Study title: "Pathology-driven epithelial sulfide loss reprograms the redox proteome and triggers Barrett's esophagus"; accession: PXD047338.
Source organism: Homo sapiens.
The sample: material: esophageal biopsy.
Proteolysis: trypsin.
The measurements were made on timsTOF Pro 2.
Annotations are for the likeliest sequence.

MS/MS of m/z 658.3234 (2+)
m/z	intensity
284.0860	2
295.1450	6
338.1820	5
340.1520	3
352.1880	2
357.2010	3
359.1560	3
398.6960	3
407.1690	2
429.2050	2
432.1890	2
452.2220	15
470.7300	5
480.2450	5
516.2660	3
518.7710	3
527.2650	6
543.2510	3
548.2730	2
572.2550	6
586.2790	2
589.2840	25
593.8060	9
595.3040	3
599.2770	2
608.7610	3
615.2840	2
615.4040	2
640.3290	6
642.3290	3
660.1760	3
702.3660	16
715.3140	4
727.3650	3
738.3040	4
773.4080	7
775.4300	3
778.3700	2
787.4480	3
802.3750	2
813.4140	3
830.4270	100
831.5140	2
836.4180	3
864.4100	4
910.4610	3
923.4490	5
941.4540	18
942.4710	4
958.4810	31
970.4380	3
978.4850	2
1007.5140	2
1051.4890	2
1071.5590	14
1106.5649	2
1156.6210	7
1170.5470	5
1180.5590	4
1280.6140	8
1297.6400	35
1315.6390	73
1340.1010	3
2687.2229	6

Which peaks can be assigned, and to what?
338.1820 y_2 | 452.2220 y_3 | 589.2840 y_4 | 702.3660 y_5 | 773.4080 y_6 | 830.4270 y_7 | 958.4810 y_8 | 1071.5590 y_9 | 593.8060 y_10++ | 543.2510 b_5 | 727.3650 b_7 | 864.4100 b_8 | 572.2550 y_4-NH3 | 813.4140 y_7-NH3 | 941.4540 y_8-NH3 | 340.1520 b_3-H2O | 1315.6390 precursor

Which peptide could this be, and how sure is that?
#1 EDIQGALHNYR - 0.99

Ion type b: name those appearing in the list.
b5, b7 and b8.

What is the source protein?
Epidermal growth factor receptor kinase substrate 8-like protein 1 (EPS8L1, Q8TE68), residues 149 to 159.